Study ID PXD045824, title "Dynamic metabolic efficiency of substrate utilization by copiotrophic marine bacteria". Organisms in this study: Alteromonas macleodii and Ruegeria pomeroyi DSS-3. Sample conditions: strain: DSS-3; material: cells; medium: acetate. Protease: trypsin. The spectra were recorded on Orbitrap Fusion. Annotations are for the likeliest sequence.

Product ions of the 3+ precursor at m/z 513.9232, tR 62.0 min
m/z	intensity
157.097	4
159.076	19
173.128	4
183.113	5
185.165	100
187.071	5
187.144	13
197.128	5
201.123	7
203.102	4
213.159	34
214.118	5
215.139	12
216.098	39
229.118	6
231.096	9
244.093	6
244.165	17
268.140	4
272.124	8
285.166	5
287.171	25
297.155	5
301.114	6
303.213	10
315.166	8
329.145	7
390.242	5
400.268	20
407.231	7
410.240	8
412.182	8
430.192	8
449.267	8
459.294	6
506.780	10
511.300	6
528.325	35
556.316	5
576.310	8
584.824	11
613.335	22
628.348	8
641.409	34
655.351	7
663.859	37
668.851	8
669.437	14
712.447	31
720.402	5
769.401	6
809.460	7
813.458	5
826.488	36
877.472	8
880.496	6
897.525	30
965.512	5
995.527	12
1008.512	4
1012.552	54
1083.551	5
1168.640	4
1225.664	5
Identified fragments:
173.13 → a2
183.11 → b2-18
201.12 → b2
303.21 → y2
576.31 → y5
877.47 → y8
1008.51 → y9
Best candidate: VTEAMMSTISADKR, probability 90%
Elemental formula: C62H110N18O23S2; Theoretical neutral mass: 1538.7433 Da; Mass error: +2.9 ppm; Cleavages seen: 5 of 13; Organism: Ruegeria pomeroyi; Residues whose order the peaks leave open: V1-T2, E3-M5, S7-I9, S10-D12, K13-R14
Likely also present: VLTGGVDANALQRPK [z=3] - b2 213.16, y2 244.17, y3 400.27, y4 528.33, y5 641.41, y6 712.45, y7 826.49, y8 897.53, y9 1012.55, y11 1168.64, y12 1225.66